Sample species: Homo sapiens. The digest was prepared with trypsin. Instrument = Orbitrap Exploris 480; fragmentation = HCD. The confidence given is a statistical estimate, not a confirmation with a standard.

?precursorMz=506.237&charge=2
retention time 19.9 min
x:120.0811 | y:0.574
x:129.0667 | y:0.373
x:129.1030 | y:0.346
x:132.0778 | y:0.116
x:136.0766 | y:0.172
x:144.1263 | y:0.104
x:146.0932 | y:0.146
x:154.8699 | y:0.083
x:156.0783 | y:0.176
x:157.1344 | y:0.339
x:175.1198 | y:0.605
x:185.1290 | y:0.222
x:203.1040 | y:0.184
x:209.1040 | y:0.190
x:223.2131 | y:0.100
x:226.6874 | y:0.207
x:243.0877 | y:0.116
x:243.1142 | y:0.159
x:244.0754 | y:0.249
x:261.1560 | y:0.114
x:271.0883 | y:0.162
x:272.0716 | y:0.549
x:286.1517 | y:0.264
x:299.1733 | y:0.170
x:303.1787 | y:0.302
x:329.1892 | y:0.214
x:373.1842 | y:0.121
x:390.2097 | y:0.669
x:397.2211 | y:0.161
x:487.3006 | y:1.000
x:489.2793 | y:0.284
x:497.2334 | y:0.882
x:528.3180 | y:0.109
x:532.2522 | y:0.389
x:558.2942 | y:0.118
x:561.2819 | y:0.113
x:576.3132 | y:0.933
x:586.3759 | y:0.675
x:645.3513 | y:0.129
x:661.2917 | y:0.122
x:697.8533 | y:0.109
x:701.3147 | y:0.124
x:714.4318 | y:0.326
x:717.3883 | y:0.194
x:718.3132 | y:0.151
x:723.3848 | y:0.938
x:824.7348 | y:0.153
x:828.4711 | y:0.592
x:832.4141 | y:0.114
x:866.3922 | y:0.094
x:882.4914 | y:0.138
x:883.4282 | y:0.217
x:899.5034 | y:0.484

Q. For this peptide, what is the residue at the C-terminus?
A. Arginine (R)

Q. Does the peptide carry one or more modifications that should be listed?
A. Yes. Reportable: carbamidomethylation on C2.

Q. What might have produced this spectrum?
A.
  QC(+57.02)FSVSQR 99%

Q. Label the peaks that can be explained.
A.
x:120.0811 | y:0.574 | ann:imm. F
x:129.0667 | y:0.373 | ann:unknown
x:129.1030 | y:0.346 | ann:unknown
x:132.0778 | y:0.116 | ann:unknown
x:136.0766 | y:0.172 | ann:unknown
x:144.1263 | y:0.104 | ann:unknown
x:146.0932 | y:0.146 | ann:unknown
x:154.8699 | y:0.083 | ann:unknown
x:156.0783 | y:0.176 | ann:unknown
x:157.1344 | y:0.339 | ann:unknown
x:175.1198 | y:0.605 | ann:y1
x:185.1290 | y:0.222 | ann:unknown
x:203.1040 | y:0.184 | ann:unknown
x:209.1040 | y:0.190 | ann:unknown
x:223.2131 | y:0.100 | ann:unknown
x:226.6874 | y:0.207 | ann:unknown
x:243.0877 | y:0.116 | ann:unknown
x:243.1142 | y:0.159 | ann:unknown
x:244.0754 | y:0.249 | ann:unknown
x:261.1560 | y:0.114 | ann:unknown
x:271.0883 | y:0.162 | ann:b2-18
x:272.0716 | y:0.549 | ann:b2-17
x:286.1517 | y:0.264 | ann:y2-17
x:299.1733 | y:0.170 | ann:unknown
x:303.1787 | y:0.302 | ann:y2
x:329.1892 | y:0.214 | ann:unknown
x:373.1842 | y:0.121 | ann:y3-17
x:390.2097 | y:0.669 | ann:y3
x:397.2211 | y:0.161 | ann:unknown
x:487.3006 | y:1.000 | ann:unknown
x:489.2793 | y:0.284 | ann:y4
x:497.2334 | y:0.882 | ann:precursor-18^2
x:528.3180 | y:0.109 | ann:unknown
x:532.2522 | y:0.389 | ann:unknown
x:558.2942 | y:0.118 | ann:unknown
x:561.2819 | y:0.113 | ann:unknown
x:576.3132 | y:0.933 | ann:y5
x:586.3759 | y:0.675 | ann:unknown
x:645.3513 | y:0.129 | ann:unknown
x:661.2917 | y:0.122 | ann:unknown
x:697.8533 | y:0.109 | ann:unknown
x:701.3147 | y:0.124 | ann:unknown
x:714.4318 | y:0.326 | ann:unknown
x:717.3883 | y:0.194 | ann:unknown
x:718.3132 | y:0.151 | ann:unknown
x:723.3848 | y:0.938 | ann:y6
x:824.7348 | y:0.153 | ann:unknown
x:828.4711 | y:0.592 | ann:unknown
x:832.4141 | y:0.114 | ann:unknown
x:866.3922 | y:0.094 | ann:y7-17
x:882.4914 | y:0.138 | ann:unknown
x:883.4282 | y:0.217 | ann:unknown
x:899.5034 | y:0.484 | ann:unknown

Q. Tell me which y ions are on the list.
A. y1, y2, y3, y4, y5 and y6.

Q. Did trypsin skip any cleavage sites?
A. Zero.

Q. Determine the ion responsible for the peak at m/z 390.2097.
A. Assignment for m/z 390.2097: y3, i.e. the last 3 residues (SQR), charge 1+.

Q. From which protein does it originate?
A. Insulin receptor substrate 4 (IRS4, O14654), residues 152 to 159.